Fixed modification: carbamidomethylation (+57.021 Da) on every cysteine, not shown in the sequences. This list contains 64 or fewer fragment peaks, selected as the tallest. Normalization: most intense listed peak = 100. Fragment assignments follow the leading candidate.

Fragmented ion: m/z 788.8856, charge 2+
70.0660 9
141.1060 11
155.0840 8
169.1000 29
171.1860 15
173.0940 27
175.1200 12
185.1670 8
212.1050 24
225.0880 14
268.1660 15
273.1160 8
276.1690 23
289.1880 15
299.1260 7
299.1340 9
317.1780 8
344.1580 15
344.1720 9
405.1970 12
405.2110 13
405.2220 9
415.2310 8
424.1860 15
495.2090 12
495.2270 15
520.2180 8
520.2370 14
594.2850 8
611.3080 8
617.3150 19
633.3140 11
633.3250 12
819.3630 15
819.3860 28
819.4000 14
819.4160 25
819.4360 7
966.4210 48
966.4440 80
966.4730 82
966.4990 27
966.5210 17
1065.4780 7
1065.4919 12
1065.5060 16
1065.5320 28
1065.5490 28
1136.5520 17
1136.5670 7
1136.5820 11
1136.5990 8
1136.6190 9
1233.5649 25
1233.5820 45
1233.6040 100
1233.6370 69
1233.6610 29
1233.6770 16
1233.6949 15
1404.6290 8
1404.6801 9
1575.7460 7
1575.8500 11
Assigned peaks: 175.1200 is y(1) +R, 276.1690 is y(2) +T, 405.2110 is y(3) +E, 520.2370 is y(4) +D, 633.3250 is y(5) +L, 819.4000 is y(6) +W, 966.4730 is y(7) +F, 1065.5320 is y(8) +V, 1136.5670 is y(9) +A, 1233.6370 is y(10) +P, 617.3150 is y(10)++, 1404.6801 is y(12) +GN, 173.0940 is b(2) +AT, 344.1580 is b(4) +GN, 611.3080 is b(7) +PAV, 155.0840 is b(2)-H2O, 212.1050 is b(3)-H2O, 424.1860 is b(5)-NH3, 495.2270 is b(6)-NH3, 594.2850 is b(7)-NH3, 268.1660 is int(PAV), 70.0660 is imm(P)
Interpretation: ATGNPAVFWLDETR [near certain, 99%]
Modifications: none | Calculated monoisotopic mass: 1575.7682 Da | Matched intensity: 36% | Neutral mass: 1575.757 Da

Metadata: organism=Streptomyces globisporus. Recorded for this sample: material: mycelium; setting: rhizosphere isolate of wild medicinal plants; medium: ISP-4 broth; time: 3 days growth; extract: intracellular proteins, tryptic digest. For digestion, trypsin was used. The spectra were recorded on TripleTOF 5600.